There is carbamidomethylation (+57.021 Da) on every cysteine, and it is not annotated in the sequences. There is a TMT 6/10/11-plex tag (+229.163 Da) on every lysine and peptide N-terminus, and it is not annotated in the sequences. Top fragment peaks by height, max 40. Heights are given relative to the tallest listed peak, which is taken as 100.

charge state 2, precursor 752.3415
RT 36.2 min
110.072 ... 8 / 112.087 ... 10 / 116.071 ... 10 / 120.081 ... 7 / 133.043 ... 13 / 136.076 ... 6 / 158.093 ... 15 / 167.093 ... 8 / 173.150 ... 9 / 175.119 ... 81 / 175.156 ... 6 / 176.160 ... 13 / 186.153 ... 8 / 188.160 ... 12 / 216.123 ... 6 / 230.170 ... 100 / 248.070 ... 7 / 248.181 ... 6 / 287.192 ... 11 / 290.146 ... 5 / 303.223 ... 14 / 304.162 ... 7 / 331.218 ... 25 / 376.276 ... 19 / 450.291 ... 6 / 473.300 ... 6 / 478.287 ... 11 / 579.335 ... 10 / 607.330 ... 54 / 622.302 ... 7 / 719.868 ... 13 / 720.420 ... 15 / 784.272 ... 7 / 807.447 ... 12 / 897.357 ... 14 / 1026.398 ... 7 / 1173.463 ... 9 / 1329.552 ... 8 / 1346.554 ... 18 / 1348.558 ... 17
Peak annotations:
- 175.12: y1+ +R
- 290.15: y2+ +D
- 784.27: y6+
- 897.36: y7+ +I
- 1026.40: y8+ +E
- 1173.46: y9+ +F
- 331.22: b1+ +T
- 478.29: b2+ +F
- 607.33: b3+ +E
- 720.42: b4+ +I
- 807.45: b5+ +S
- 158.09: y1-NH3+
- 303.22: a1+
- 450.29: a2+
- 579.34: a3+
- 248.07: internal-SC
- 112.09: R-NH3 immonium
- 120.08: F immonium
- 133.04: C(cam) immonium
- 230.17: cleaved tag
Best candidate: TFEISCCSDR, probability 0.99
PTMs: only the fixed ones | Formula: C58[13C]4H99N16[15N]O22S2 | Calculated mass: 1502.6697 Da | Matched intensity: 68% | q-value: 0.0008 | Order not fixed by the main ion series: C6-S8

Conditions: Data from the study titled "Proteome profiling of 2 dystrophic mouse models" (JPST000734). Species: Mus musculus. The sample: strain: C57BL/6 background; material: tibialis anterior muscle; health: mixed: healthy and Duchenne muscular dystrophy models; time: 16 weeks of age; multiplexed genotypes: wild type, mdx, mdx52 (3 mice each); fraction: IEF fraction 36. Enzyme: trypsin. The fragmentation method was HCD, and the measurements were made on Q Exactive.